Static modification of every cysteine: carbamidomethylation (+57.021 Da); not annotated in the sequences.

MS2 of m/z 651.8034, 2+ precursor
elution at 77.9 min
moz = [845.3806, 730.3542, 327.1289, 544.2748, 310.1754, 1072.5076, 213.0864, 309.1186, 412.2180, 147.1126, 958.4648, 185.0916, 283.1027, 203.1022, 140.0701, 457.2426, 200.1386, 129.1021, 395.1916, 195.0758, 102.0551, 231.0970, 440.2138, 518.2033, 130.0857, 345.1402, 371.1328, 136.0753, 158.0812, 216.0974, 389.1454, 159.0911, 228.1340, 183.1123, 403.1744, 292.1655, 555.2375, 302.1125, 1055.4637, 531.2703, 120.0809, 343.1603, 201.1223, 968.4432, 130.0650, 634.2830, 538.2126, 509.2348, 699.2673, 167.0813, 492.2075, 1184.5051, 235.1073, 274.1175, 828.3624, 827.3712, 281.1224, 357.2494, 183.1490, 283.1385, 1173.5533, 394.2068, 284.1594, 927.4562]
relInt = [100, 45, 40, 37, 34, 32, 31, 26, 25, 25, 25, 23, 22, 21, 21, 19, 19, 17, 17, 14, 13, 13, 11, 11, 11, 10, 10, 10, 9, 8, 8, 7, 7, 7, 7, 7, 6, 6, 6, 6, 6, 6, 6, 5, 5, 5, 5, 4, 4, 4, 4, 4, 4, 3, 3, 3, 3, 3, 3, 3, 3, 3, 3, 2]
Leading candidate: ETNIDWSFYK
Confidence in the match: confident
Mods: none | Chemical formula: C61H83N13O19 | Calculated mass: 1301.5928 Da | Error: -0.4 ppm | Cleavages seen: 9 of 9 | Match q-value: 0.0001 | Protein: Zn-dependent PLC domain-containing protein (AXG93_3242s1490, A0A176WK08) | Residues whose order the peaks leave open: none
Peak annotations: 147.1126 (y1 +K), 310.1754 (y2 +Y), 457.2426 (y3 +F), 544.2748 (y4 +S), 730.3542 (y5 +W), 845.3806 (y6 +D), 958.4648 (y7 +I), 1072.5076 (y8 +N), 1173.5533 (y9 +T), 231.0970 (b2 +ET), 345.1402 (b3 +N), 129.1021 (y1-H2O), 130.0857 (y1-NH3), 292.1655 (y2-H2O), 827.3712 (y6-H2O), 213.0864 (b2-H2O), 327.1289 (b3-H2O), 440.2138 (b4-H2O), 555.2375 (b5-H2O), 102.0551 (a1), 203.1022 (a2), 200.1386 (NI-CO internal), 216.0974 (TN internal), 228.1340 (NI internal), 235.1073 (SF internal), 274.1175 (WS internal), 302.1125 (DW internal), 343.1603 (NID internal), 371.1328 (DWS-H2O internal), 389.1454 (DWS internal), 120.0809 (immonium F), 136.0753 (immonium Y), 159.0911 (immonium W)

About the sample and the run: Sample: Marchantia polymorpha. Sample details: run type: fraction series; material: thallus with rhizoids; pooled conditions: Tak-1, Tak-2, Mpfer-1, Mpmri-1; extract: strong cation exchange fractionation; fraction: SCX fraction 7. Proteins were digested with trypsin. For these measurements the instrument was Q Exactive Plus and fragmentation was done by HCD.